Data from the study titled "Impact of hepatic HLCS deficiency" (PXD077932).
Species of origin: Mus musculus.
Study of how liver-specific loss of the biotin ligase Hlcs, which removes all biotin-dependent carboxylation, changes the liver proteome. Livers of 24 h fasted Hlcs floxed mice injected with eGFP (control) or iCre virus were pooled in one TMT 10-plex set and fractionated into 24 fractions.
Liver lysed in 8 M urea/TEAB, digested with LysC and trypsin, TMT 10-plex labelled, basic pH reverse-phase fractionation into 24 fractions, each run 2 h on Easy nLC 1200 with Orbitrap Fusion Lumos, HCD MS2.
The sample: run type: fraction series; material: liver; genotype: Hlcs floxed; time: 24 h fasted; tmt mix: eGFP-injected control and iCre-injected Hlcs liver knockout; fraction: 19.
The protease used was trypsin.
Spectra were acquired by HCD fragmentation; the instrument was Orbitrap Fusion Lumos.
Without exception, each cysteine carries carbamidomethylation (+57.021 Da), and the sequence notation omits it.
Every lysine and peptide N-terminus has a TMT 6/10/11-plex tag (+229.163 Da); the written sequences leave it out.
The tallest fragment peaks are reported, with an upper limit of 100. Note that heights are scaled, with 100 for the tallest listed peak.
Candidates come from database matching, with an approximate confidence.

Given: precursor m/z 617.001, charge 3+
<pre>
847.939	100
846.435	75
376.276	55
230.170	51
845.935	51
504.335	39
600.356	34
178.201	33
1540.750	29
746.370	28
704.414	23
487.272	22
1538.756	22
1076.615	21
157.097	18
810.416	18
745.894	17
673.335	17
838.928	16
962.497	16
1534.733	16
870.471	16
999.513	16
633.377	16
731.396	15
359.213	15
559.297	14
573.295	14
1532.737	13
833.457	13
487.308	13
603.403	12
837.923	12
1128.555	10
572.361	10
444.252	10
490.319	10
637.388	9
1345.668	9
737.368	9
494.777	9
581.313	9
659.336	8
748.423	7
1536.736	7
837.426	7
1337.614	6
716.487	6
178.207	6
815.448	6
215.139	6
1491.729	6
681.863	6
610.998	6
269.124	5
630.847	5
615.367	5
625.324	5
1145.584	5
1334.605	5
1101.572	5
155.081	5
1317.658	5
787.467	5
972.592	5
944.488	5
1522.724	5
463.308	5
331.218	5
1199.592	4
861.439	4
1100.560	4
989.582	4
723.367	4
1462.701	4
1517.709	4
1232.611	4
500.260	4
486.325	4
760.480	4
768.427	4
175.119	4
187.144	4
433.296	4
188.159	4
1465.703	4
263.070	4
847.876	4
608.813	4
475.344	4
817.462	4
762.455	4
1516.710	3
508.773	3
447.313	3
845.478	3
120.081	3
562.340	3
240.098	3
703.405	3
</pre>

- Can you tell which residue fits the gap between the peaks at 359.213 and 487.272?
  gap=128.059; residue=glutamine (Q); residue mass=128.059

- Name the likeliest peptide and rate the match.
    EQLMREEAEQK (very high)

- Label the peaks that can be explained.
  376.276 = y1 | 230.170 = cleaved tag | 504.335 = y2 | 600.356 = b3 | 704.414 = y4 | 487.272 = b2 | 745.894 = y10++ | 673.335 = b9++ | 962.497 = y6 | 870.471 = b5-NH3 | 999.513 = b6-NH3 | 633.377 = y3 | 731.396 = b4 | 359.213 = b1 | 573.295 = b7++ | 833.457 = y5 | 487.308 = y2-NH3 | 1128.555 = b7-NH3 | 572.361 = a3 | 444.252 = b5++ | 1345.668 = b9 | 737.368 = b10++ | 815.448 = y5-H2O | 681.863 = y9++ | 610.998 = parent-H2O+++ | 615.367 = y3-H2O | 625.324 = y8++ | 1145.584 = b7 | 1101.572 = y7-NH3 | 944.488 = y6-H2O | 331.218 = a1 | 1199.592 = b8-NH3 | 1232.611 = y8-NH3 | 500.260 = b6-NH3++ | 486.325 = y2-H2O | 608.813 = b8++ | 508.773 = b6++ | 703.405 = a4

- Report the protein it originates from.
  Caprin-1 (Caprin1, Q60865), residues 132 to 142.